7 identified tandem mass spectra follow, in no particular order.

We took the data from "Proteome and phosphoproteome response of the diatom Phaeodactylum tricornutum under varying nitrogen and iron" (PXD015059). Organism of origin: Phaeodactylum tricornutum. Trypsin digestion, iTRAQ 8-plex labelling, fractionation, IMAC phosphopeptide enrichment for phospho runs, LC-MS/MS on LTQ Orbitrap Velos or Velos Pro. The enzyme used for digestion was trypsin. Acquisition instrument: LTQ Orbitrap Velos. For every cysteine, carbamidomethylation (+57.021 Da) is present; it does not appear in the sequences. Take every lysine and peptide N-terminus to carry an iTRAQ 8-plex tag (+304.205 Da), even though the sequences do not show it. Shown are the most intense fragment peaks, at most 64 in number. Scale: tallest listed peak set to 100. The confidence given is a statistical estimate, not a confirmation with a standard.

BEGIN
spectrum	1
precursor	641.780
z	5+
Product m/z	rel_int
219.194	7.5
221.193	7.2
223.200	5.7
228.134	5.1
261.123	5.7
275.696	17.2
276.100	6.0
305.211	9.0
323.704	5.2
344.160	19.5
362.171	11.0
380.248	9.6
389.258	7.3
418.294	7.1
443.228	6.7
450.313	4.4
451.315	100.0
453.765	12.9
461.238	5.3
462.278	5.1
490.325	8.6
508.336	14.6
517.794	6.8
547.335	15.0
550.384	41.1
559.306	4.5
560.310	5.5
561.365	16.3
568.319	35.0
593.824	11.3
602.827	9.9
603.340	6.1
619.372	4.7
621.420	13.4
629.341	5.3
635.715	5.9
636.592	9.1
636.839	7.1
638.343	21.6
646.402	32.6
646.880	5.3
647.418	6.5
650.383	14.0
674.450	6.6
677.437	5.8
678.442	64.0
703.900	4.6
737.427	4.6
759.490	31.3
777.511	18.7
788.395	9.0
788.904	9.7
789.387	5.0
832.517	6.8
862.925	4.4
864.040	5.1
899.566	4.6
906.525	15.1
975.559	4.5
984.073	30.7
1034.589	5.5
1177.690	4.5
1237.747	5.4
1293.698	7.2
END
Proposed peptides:
1) LEVIM[+15.9949]QTSAIAGKPYTVVGAVK as its M+1 isotope [secure, 99%]
Modifications: oxidation on M5
Calculated monoisotopic mass: 3202.8767 Da
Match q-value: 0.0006
Protein's organism: Phaeodactylum tricornutum
Observed mass: 3203.864 Da (M+1 peak)
Annotation: 228.134 internal-VGA, 261.123 internal-PY, 275.696 y2^2, 276.100 internal-M[+15.9949]Q, 305.211 tag ion, 344.160 internal-PYT-H2O, 362.171 internal-PYT, 389.258 y5^2, 418.294 b1, 451.315 y1, 461.238 internal-PYTV, 490.325 internal-GK, 547.335 b2, 550.384 y2, 560.310 internal-PYTVV, 561.365 internal-AGK, 619.372 y9^2, 621.420 y3, 646.402 b3, 674.450 internal-IAGK, 678.442 y4, 759.490 b4, 777.511 y5, 864.040 y11^2, 899.566 y12^2, 906.525 b5, 975.559 b13-NH3^2, 984.073 b13^2, 1034.589 b6, 1237.747 y9, 1293.698 b9

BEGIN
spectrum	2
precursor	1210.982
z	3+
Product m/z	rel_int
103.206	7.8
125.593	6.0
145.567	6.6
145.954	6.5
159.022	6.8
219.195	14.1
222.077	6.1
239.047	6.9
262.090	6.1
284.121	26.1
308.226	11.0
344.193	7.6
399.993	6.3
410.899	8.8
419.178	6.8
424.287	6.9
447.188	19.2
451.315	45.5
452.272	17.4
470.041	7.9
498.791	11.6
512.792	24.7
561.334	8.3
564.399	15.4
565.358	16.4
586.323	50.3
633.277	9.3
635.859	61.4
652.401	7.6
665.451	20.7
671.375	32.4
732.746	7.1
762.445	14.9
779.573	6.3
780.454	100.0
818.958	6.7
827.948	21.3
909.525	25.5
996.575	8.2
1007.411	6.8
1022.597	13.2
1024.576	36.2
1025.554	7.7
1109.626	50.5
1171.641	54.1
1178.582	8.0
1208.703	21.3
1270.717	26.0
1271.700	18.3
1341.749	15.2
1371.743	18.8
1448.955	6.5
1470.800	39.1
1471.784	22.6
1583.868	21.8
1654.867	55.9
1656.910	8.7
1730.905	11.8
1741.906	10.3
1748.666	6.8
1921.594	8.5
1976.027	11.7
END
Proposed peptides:
1) FLSQPFFVAEIFTGSPGEYVSLEDTIK as its M+1 isotope [secure, 99%]
Modifications: only the fixed ones
Calculated monoisotopic mass: 3628.9166 Da
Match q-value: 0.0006
Protein's organism: Phaeodactylum tricornutum
Observed mass: 3629.924 Da (M+1 peak)
Annotation: 284.121 internal-PGE, 424.287 a1, 447.188 internal-PGEY, 451.315 y1, 564.399 y2, 565.358 b2, 652.401 b3, 665.451 y3, 762.445 b4-H2O, 780.454 b4, 827.948 y12^2, 909.525 y5, 996.575 a6, 1022.597 y6, 1024.576 b6, 1109.626 y7, 1171.641 b7, 1208.703 y8, 1270.717 b8, 1341.749 b9, 1371.743 y9, 1470.800 b10, 1583.868 b11, 1654.867 y12, 1741.906 y13, 1976.027 b15

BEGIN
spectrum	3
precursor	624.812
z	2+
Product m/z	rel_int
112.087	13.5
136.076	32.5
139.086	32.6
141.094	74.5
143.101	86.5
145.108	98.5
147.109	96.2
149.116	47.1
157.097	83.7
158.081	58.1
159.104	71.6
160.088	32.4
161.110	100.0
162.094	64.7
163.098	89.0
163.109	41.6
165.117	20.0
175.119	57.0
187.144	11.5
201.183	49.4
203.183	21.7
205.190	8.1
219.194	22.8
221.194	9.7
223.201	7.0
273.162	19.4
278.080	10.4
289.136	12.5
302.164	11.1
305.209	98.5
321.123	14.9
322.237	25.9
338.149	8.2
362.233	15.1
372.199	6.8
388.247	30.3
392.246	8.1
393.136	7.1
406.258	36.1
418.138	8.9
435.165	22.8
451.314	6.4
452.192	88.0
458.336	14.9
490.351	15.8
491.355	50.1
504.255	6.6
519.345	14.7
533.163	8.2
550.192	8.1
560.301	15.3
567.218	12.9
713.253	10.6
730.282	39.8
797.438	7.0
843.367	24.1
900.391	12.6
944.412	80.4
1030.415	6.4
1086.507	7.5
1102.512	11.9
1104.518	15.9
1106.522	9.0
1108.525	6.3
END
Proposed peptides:
1) TIYDNM[+31.9898]R [probable, 90%]
Modifications: dioxidation on M6
Calculated monoisotopic mass: 1247.6123 Da
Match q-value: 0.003
Protein's organism: Phaeodactylum tricornutum
Observed mass: 1247.609 Da
Annotation: 112.087 immonium R-NH3, 136.076 immonium Y, 175.119 y1, 321.123 y2-NH3, 338.149 y2, 406.258 b1, 435.165 y3-NH3, 452.192 y3, 519.345 b2, 550.192 y4-NH3, 567.218 y4, 713.253 y5-NH3, 730.282 y5, 797.438 b4, 843.367 y6

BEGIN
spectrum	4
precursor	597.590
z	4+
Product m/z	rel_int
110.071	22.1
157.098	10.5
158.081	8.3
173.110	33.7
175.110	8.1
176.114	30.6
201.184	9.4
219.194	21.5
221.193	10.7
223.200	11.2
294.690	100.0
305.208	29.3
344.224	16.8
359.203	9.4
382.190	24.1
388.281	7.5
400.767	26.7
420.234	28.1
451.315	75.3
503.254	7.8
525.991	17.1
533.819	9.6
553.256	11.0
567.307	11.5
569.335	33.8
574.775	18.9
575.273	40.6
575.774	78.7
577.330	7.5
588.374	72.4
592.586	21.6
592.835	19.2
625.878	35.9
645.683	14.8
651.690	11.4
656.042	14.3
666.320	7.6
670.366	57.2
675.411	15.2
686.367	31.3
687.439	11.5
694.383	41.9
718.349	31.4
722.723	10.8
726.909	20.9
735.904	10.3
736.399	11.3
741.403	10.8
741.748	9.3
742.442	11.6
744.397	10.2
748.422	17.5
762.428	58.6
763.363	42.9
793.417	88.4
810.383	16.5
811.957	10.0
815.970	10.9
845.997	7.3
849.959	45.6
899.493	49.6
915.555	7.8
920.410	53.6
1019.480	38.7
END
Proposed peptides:
1) DFQDEKVDIVHK as its M+2 isotope [secure, 99%]
Modifications: only the fixed ones
Calculated monoisotopic mass: 2384.3468 Da
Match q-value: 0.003
Protein's organism: Phaeodactylum tricornutum
Observed mass: 2386.331 Da (M+2 peak)
Annotation: 110.071 immonium H, 294.690 y2^2, 344.224 y3^2, 400.767 y4^2, 420.234 b1, 451.315 y1, 525.991 y8^3, 567.307 b2, 588.374 y2, 592.586 prec-H2O^4, 592.835 prec-NH3^4, 645.683 b11^3, 656.042 y11^3, 686.367 b6^2, 687.439 y3, 735.904 b7^2, 736.399 b7^2 13C, 793.417 b8^2, 810.383 b4, 845.997 y9^2, 849.959 b9^2, 899.493 b10^2, 915.555 y5

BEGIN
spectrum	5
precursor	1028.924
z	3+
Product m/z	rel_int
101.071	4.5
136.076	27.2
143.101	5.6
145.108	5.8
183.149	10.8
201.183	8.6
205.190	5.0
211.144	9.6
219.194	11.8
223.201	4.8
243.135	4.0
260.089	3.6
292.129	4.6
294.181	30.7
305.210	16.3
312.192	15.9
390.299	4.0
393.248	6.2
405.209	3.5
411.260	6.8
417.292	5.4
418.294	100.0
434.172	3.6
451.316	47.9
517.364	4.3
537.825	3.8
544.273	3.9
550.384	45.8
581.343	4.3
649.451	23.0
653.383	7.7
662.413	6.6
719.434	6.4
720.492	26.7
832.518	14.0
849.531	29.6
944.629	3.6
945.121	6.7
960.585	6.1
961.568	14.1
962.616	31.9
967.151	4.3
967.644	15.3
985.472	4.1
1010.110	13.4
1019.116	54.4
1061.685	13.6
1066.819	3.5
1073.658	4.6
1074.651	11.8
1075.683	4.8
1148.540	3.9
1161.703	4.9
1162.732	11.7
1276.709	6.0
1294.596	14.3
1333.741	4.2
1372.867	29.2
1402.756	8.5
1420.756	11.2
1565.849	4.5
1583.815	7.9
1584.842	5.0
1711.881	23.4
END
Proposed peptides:
1) LPFGLQ[+0.9840]LSDGSYQPLTVLEAVVK as its M+1 isotope [probable, 90%]
Modifications: deamidation on Q6
Calculated monoisotopic mass: 3082.7416 Da
Protein's organism: Phaeodactylum tricornutum
Observed mass: 3083.750 Da (M+1 peak)
Annotation: 101.071 immonium Q, 136.076 immonium Y, 183.149 internal-PL-CO, 211.144 internal-PL, 243.135 internal-LQ[+0.9840], 260.089 internal-SDG, 292.129 internal-YQ, 294.181 internal-PLT-H2O, 305.210 tag ion, 312.192 internal-PLT, 390.299 a1, 411.260 internal-PLTV, 418.294 b1, 451.316 y1, 544.273 internal-PFGLQ[+0.9840], 550.384 y2, 649.451 y3, 653.383 internal-PLTVLE, 662.413 b3, 719.434 b4, 720.492 y4, 832.518 b5, 849.531 y5, 961.568 b6, 962.616 y6, 1061.685 y7, 1074.651 b7, 1162.732 y8, 1276.709 b9, 1333.741 b10, 1372.867 y10, 1402.756 b11-H2O, 1420.756 b11, 1583.815 b12, 1711.881 b13

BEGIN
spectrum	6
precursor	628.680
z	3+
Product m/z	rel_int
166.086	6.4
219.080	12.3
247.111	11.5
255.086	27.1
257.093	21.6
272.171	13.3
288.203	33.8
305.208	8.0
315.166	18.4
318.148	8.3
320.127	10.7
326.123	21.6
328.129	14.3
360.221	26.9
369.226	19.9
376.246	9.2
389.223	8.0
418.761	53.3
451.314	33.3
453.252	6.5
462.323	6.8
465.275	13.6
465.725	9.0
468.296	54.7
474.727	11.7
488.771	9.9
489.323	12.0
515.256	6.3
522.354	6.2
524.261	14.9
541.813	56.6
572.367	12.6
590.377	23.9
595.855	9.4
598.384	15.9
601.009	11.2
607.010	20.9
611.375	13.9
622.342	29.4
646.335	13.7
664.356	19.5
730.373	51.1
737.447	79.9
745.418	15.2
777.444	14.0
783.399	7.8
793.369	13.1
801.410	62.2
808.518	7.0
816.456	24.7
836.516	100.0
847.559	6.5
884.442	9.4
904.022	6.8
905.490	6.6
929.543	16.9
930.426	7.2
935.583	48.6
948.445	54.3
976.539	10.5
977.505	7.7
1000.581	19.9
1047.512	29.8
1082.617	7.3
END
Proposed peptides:
1) ALTFVVM[+15.9949]ATPEDLR as its M+1 isotope [secure, 99%]
Modifications: oxidation on M7
Calculated monoisotopic mass: 1882.0177 Da
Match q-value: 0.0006
Protein's organism: Phaeodactylum tricornutum
Observed mass: 1883.018 Da (M+1 peak)
Annotation: 219.080 internal-M[+15.9949]A, 247.111 internal-VM[+15.9949], 288.203 y2, 315.166 y5^2, 318.148 internal-VM[+15.9949]A, 320.127 internal-M[+15.9949]AT, 376.246 b1, 465.725 y8-H2O^2, 474.727 y8^2, 524.261 y9^2, 572.367 b3-H2O, 590.377 b3, 607.010 prec-CH4SO^3, 622.342 prec-H2O^3, 730.373 y6, 737.447 b4, 783.399 y7-H2O, 801.410 y7, 808.518 a5, 836.516 b5, 884.442 y8-CH4SO, 930.426 y8-H2O, 935.583 b6, 948.445 y8, 1047.512 y9, 1082.617 b7

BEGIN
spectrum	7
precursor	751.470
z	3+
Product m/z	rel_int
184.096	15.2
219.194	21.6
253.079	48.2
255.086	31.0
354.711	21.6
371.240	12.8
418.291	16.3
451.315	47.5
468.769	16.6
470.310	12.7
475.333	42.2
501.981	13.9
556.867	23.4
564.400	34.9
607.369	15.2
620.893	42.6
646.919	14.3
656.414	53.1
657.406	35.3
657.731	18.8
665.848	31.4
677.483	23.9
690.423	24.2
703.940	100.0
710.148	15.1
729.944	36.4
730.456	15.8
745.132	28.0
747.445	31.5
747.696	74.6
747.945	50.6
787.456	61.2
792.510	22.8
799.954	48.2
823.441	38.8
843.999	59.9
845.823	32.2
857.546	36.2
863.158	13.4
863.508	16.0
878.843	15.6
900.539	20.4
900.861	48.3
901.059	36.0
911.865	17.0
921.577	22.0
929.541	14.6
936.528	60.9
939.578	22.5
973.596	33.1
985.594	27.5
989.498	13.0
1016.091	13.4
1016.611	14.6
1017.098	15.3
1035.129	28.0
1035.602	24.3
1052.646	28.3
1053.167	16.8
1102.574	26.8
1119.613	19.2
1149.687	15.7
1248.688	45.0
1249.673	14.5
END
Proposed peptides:
1) KIVYQAFDIIK as its M+2 isotope [secure, 99%]
Modifications: only the fixed ones
Calculated monoisotopic mass: 2249.3916 Da
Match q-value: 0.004
Protein's organism: Phaeodactylum tricornutum
Observed mass: 2251.388 Da (M+2 peak)
Annotation: 451.315 y1, 475.333 b3^2, 556.867 b4^2, 564.400 y2, 620.893 b5^2, 656.414 b6^2, 677.483 y3, 729.944 b7^2, 745.132 prec-NH3^3, 787.456 b8^2, 792.510 y4, 843.999 b9^2, 900.539 b10^2, 921.577 y5-H2O, 939.578 y5